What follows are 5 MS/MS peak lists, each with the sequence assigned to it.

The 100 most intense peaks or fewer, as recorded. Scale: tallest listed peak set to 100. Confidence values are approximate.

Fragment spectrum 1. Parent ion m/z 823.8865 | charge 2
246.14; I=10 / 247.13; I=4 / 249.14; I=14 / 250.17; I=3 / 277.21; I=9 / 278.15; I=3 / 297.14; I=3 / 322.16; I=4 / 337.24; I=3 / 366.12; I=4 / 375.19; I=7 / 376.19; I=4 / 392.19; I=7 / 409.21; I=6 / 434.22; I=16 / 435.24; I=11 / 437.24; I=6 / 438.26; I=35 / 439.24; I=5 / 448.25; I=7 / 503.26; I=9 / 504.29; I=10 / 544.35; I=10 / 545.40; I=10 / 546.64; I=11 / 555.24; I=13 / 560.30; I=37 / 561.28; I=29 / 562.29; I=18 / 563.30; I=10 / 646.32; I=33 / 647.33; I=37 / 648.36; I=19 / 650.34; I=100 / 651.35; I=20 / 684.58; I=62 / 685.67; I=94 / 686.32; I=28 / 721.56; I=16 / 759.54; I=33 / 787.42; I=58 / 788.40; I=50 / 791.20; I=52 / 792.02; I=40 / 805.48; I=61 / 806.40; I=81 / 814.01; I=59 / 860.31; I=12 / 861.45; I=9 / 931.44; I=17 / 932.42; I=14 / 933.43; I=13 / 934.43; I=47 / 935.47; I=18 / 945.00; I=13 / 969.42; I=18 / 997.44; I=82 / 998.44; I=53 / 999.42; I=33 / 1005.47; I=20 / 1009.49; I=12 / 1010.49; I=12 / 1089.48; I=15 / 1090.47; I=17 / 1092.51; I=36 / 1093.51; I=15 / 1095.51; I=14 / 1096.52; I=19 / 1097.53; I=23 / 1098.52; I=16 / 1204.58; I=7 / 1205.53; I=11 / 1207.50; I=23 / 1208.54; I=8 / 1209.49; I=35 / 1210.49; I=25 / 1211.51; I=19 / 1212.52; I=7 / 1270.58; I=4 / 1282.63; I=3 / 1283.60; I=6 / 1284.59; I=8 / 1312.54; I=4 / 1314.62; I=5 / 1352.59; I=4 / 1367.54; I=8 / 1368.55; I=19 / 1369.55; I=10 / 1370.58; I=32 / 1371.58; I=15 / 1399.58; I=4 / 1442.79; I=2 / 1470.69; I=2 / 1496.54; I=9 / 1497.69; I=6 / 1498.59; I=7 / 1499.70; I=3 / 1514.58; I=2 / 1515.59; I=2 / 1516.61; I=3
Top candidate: YIYDSAFHPDTGEK[Label:2H(4)], secure, 99%
Taxon: Homo sapiens
Observed mass: 1645.758 Da
Fragment matches: 337.24 -> y3, 438.26 -> y4, 650.34 -> y6, 787.42 -> y7, 934.43 -> y8, 1005.47 -> y9, 503.26 -> y9++, 1092.51 -> y10, 1207.50 -> y11, 1370.58 -> y12, 685.67 -> y12++, 277.21 -> b2, 555.24 -> b4, 860.31 -> b7, 997.44 -> b8, 1209.49 -> b10, 1367.54 -> b12, 684.58 -> b12++, 1496.54 -> b13, 1352.59 -> y12-H2O, 249.14 -> a2, 969.42 -> a8, 1282.63 -> a11, 439.24 -> y4 isotope, 651.35 -> y6 isotope, 935.47 -> y8 isotope, 998.44 -> b8 isotope, 1093.51 -> y10 isotope, 1208.54 -> y11 isotope, 1210.49 -> b10 isotope, 1371.58 -> y12 isotope, 1497.69 -> b13 isotope

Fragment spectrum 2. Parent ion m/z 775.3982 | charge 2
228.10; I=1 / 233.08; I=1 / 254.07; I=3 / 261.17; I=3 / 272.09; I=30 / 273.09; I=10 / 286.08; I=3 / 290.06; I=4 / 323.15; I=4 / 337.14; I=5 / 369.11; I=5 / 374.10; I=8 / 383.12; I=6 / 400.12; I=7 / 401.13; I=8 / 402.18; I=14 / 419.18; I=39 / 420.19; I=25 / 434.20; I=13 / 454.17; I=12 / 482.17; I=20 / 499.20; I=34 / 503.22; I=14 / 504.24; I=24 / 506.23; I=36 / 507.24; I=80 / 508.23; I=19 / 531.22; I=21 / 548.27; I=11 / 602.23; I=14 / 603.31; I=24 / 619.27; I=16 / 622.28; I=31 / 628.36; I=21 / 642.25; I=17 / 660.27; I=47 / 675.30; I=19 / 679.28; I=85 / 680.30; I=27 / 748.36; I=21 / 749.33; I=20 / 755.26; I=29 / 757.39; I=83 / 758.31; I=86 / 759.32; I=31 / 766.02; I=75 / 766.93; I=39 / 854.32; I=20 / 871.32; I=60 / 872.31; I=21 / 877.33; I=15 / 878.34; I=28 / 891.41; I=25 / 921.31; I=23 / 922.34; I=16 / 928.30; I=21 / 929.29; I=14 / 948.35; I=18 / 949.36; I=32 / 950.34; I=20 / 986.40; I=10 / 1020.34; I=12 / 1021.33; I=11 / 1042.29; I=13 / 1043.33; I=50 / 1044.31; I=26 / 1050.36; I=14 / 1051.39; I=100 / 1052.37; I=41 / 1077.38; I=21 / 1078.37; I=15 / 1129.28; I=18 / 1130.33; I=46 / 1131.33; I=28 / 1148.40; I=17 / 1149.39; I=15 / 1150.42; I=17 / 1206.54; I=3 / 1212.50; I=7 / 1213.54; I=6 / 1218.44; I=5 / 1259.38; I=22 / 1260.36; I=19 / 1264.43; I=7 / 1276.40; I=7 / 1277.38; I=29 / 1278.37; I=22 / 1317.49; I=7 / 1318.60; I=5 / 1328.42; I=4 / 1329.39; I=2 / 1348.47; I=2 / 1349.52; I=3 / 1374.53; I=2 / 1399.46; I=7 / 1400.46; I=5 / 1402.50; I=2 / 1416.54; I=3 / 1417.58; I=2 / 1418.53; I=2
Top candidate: GDINVC[Carbamidomethyl]IVGDPSTAK[Label:2H(4)], secure, 99%
Taxon: Homo sapiens
Observed mass: 1548.782 Da
Fragment matches: 323.15 -> y3, 507.24 -> y5, 622.28 -> y6, 679.28 -> y7, 891.41 -> y9, 1051.39 -> y10, 1150.42 -> y11, 286.08 -> b3, 400.12 -> b4, 499.20 -> b5, 871.32 -> b8, 928.30 -> b9, 1043.33 -> b10, 1328.42 -> b13, 1399.46 -> b14, 383.12 -> b4-NH3, 482.17 -> b5-NH3, 642.25 -> b6-NH3, 755.26 -> b7-NH3, 854.32 -> b8-NH3, 766.02 -> p-H2O++, 508.23 -> y5 isotope, 680.30 -> y7 isotope, 872.31 -> b8 isotope, 929.29 -> b9 isotope, 1044.31 -> b10 isotope, 1052.37 -> y10 isotope, 1329.39 -> b13 isotope, 1400.46 -> b14 isotope

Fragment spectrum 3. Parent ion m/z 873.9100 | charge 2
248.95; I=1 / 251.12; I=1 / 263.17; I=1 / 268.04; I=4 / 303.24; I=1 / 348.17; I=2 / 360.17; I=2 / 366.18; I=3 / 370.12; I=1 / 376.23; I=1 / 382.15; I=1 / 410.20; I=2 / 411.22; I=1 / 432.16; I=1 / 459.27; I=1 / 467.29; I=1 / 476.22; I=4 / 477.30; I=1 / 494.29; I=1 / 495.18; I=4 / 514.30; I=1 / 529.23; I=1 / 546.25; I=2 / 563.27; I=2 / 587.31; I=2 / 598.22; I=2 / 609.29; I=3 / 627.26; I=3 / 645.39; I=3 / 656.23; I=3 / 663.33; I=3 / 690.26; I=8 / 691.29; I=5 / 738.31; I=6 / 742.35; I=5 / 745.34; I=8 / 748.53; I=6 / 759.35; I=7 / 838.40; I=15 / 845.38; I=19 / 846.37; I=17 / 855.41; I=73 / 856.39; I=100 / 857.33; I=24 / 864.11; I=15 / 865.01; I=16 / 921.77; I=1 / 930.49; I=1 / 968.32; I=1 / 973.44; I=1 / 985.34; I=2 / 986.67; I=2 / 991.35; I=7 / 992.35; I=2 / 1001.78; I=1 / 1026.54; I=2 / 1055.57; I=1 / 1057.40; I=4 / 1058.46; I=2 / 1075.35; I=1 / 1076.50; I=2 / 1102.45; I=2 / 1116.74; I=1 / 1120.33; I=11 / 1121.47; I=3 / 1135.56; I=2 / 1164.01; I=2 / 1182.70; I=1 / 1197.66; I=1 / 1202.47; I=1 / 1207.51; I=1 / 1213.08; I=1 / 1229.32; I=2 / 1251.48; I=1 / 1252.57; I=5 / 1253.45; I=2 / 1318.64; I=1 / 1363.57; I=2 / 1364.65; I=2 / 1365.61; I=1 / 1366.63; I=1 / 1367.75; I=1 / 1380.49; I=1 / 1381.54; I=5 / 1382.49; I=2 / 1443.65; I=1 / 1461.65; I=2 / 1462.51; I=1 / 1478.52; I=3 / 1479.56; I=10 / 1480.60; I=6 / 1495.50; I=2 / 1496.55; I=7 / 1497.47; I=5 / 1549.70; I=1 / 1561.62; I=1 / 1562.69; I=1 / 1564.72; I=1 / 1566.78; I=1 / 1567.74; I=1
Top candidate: LHDEK[Label:2H(4)]EETAGSYDSR[Label:13C(6)], secure, 99%
Taxon: Homo sapiens
Observed mass: 1745.805 Da
Fragment matches: 268.04 -> y2, 690.26 -> y6, 991.35 -> y9, 1120.33 -> y10, 1252.57 -> y11, 1381.54 -> y12, 1496.55 -> y13, 366.18 -> b3, 495.18 -> b4, 627.26 -> b5, 1057.40 -> b9, 1479.56 -> b13, 845.38 -> y8-NH3, 1102.45 -> y10-H2O, 1478.52 -> y13-H2O, 609.29 -> b5-H2O, 738.31 -> b6-H2O, 865.01 -> p-H2O++, 992.35 -> y9 isotope, 1058.46 -> b9 isotope, 1121.47 -> y10 isotope, 1253.45 -> y11 isotope, 1382.49 -> y12 isotope, 1480.60 -> b13 isotope, 1497.47 -> y13 isotope

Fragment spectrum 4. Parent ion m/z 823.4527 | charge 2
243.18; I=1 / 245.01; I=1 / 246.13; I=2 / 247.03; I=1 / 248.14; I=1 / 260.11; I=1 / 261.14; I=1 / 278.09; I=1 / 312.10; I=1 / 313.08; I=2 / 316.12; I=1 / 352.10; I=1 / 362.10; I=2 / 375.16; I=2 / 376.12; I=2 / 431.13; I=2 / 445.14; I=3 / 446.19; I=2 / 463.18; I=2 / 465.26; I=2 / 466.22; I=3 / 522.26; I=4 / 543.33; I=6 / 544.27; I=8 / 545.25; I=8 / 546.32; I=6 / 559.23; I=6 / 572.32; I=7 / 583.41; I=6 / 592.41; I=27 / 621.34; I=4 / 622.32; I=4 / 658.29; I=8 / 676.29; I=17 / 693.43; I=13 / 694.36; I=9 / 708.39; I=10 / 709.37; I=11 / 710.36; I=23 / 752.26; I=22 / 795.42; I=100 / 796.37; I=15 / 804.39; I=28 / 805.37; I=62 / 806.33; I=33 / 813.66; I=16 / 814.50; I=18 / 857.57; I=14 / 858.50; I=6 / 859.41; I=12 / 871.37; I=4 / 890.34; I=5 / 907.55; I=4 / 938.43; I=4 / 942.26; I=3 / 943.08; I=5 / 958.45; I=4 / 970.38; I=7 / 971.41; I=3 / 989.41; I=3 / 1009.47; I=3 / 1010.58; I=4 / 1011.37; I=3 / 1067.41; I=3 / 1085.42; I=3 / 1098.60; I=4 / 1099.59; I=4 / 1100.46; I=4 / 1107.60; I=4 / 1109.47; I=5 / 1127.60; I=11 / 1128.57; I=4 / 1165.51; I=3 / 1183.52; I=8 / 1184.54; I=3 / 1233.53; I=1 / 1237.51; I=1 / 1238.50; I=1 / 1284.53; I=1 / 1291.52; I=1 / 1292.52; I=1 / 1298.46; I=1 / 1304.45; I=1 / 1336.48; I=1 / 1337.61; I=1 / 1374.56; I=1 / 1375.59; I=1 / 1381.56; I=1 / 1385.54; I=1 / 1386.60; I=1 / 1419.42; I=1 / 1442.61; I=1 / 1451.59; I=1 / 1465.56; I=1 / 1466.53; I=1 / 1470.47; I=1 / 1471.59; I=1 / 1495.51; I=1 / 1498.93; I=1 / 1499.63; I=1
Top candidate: FLSDPQVHTVLVER[Label:13C(6)], probable, 90%
Taxon: Homo sapiens
Observed mass: 1644.891 Da
Fragment matches: 522.26 -> y4, 621.34 -> y5, 859.41 -> y7, 958.45 -> y8, 544.27 -> y9++, 1183.52 -> y10, 592.41 -> y10++, 693.43 -> y12++, 463.18 -> b4, 445.14 -> b4-H2O, 907.55 -> b8-NH3, 1107.60 -> b10-NH3, 814.50 -> p-H2O++, 1184.54 -> y10 isotope

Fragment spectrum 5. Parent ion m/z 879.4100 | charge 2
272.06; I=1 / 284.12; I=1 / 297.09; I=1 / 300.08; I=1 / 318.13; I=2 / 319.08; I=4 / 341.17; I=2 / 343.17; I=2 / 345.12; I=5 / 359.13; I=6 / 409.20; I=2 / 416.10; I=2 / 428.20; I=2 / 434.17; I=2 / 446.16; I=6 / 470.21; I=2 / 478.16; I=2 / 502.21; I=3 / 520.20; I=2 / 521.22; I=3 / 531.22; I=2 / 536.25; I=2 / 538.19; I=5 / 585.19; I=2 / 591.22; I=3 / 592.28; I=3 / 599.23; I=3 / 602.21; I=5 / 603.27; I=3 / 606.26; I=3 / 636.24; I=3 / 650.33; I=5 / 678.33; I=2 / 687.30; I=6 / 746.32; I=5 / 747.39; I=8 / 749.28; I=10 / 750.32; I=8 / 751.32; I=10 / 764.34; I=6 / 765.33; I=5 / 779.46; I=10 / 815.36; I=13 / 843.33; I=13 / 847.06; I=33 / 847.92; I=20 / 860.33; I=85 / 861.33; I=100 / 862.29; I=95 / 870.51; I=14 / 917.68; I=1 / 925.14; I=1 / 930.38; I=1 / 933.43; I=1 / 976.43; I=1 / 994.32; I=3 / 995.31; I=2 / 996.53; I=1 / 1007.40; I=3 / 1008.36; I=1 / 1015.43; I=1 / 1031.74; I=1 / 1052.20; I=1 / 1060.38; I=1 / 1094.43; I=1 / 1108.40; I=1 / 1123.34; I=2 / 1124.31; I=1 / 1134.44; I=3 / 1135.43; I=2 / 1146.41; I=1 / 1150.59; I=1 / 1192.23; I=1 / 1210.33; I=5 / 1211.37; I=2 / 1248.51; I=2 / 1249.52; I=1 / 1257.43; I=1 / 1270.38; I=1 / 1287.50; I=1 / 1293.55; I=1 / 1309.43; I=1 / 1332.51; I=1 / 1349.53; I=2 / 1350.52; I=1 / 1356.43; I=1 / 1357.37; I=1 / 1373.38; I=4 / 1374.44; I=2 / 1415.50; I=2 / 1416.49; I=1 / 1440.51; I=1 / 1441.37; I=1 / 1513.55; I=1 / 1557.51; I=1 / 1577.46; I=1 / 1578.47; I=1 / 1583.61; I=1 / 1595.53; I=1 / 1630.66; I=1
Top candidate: TVAIYSEQDTGQM[Oxidation]HR[Label:13C(6)], probable, 90%
Taxon: Homo sapiens
Observed mass: 1756.805 Da
Fragment matches: 650.33 -> y5, 751.32 -> y6, 994.32 -> y8, 1123.34 -> y9, 1210.33 -> y10, 1373.38 -> y11, 687.30 -> y11++, 779.46 -> y13++, 764.34 -> b7, 1007.40 -> b9, 746.32 -> b7-H2O, 520.20 -> a5, 870.51 -> p-H2O++, 995.31 -> y8 isotope, 1008.36 -> b9 isotope, 1124.31 -> y9 isotope, 1211.37 -> y10 isotope, 1374.44 -> y11 isotope

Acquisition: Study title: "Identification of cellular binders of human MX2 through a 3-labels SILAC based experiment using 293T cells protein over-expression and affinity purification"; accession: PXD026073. Source organism: Homo sapiens. The protease used was trypsin. The data come from LTQ Orbitrap Velos. Fragment m/z values are accurate only to about 0.5.